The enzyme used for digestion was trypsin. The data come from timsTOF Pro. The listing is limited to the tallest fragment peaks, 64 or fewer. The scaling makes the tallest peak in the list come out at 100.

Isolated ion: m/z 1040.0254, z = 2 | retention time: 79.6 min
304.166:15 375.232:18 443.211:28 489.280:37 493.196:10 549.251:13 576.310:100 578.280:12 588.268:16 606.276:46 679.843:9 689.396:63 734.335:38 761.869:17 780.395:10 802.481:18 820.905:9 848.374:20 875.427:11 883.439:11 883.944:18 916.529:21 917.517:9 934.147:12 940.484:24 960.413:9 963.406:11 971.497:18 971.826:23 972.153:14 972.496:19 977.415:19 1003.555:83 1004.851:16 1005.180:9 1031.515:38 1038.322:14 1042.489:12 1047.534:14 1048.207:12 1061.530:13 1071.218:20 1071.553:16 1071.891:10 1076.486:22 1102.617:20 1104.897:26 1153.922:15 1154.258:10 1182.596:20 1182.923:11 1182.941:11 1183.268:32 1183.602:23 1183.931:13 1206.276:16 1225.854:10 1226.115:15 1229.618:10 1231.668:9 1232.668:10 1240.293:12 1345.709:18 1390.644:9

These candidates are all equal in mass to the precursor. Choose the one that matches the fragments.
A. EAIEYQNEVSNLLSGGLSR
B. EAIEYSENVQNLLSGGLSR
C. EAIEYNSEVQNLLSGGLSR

A; EAIEYQNEVSNLLSGGLSR. How many b and y ions does each candidate match? 18 for A, 10 for B and 10 for C.

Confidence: 99%
Marked peaks: {"y6": 576.310, "y10": 1003.555, "y7": 689.396, "b5": 606.276, "b6": 734.335, "precursor-NH3++": 1031.515, "y5": 489.280, "b4": 443.211, "b9": 1076.486, "y9": 916.529, "y11": 1102.617, "b7": 848.374, "b8": 977.415, "y13": 1345.709, "y3": 375.232, "y8": 802.481, "y16++ isotope": 883.944, "b5-H2O": 588.268, "a5": 578.280, "y16++": 883.439, "y12 isotope": 1232.668, "b12": 1390.644, "y12": 1231.668, "b8-NH3": 960.413}